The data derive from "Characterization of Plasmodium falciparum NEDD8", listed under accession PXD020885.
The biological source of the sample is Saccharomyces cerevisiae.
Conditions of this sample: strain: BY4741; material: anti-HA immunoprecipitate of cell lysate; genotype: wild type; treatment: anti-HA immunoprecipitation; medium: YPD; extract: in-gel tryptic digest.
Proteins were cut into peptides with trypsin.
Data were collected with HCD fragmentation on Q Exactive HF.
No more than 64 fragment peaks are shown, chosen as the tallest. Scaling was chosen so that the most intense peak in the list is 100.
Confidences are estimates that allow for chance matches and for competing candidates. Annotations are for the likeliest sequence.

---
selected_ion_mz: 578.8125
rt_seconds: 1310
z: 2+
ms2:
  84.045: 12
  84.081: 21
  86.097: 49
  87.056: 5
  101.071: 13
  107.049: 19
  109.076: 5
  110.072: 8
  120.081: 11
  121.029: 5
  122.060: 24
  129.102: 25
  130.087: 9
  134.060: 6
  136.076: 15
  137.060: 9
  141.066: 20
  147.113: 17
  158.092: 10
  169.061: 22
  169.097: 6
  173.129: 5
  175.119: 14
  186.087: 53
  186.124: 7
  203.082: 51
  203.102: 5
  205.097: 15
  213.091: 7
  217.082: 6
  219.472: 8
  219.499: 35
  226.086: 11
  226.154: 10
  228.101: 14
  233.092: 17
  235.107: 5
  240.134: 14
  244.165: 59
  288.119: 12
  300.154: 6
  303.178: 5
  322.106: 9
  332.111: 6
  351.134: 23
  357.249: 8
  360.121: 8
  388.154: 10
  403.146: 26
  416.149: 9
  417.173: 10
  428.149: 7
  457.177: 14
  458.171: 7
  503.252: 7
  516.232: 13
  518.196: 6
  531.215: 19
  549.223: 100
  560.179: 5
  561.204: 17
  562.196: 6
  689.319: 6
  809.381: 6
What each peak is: 147.113 y1 | 244.165 y2 | 357.249 y3 | 186.087 b2 | 129.102 y1-18 | 130.087 y1-17 | 226.154 y2-18 | 169.061 b2-17 | 158.092 a2 | 288.119 int(TDA) | 300.154 int(DAI) | 332.111 int(DTD) | 403.146 int(DTDA) | 84.081 imm(K-17) | 86.097 imm(L/I) | 87.056 imm(N)
Assignment: ANVDTDAIIPK
Est. probability: 90%
Modifications: none
Molecular formula: C50H85N13O18
Bonds covered: 4 of 10
Protein: 3-isopropylmalate dehydratase (LEU1, P07264)
Location: 561-571
Species: Saccharomyces cerevisiae
Residues the ladder does not order: A1-N2, V3-I8